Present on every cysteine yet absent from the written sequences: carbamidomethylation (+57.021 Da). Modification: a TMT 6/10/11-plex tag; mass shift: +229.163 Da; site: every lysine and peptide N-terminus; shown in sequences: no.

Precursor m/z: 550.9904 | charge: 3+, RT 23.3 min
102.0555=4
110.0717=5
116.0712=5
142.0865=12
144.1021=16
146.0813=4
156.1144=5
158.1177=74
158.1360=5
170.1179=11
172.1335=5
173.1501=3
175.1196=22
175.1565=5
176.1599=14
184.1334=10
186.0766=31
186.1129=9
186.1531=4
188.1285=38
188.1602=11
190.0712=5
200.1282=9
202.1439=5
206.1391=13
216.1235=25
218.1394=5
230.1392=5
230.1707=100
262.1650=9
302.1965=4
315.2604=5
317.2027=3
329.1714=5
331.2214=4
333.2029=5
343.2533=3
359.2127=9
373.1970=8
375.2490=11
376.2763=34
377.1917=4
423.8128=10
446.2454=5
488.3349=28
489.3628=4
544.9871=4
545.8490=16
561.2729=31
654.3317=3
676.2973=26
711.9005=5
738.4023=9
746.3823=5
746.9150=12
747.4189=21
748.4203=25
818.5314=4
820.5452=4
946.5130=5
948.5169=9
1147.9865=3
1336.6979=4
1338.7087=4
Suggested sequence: SEDDEKLK
P(correct): 0.99
Formula: C63[13C]12H126N13[15N]3O24
Monoisotopic mass: 1649.9445 Da
Matched intensity: 33%
Bonds covered: 7 of 7
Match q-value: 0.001
Species: Mus musculus
Residues whose order the peaks leave open: none
Labelled peaks: 102.0555 is imm. E, 230.1707 is intact tag, 317.2027 is b1, 376.2763 is y1, 423.8128 is y3^2, 446.2454 is b2, 488.3349 is y4^2, 489.3628 is y2, 544.9871 is prec-H2O^3, 545.8490 is y5^2, 561.2729 is b3, 676.2973 is b4

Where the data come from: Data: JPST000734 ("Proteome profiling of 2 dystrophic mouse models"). Taxonomy: Mus musculus. Recorded for this sample: strain: C57BL/6 background; material: tibialis anterior muscle; health: mixed: healthy and Duchenne muscular dystrophy models; time: 80 weeks of age; multiplexed genotypes: wild type, mdx, mdx52 (3 mice each); fraction: IEF fraction 39. The proteins were cleaved with trypsin. The spectra come from Q Exactive, and fragmentation was by HCD.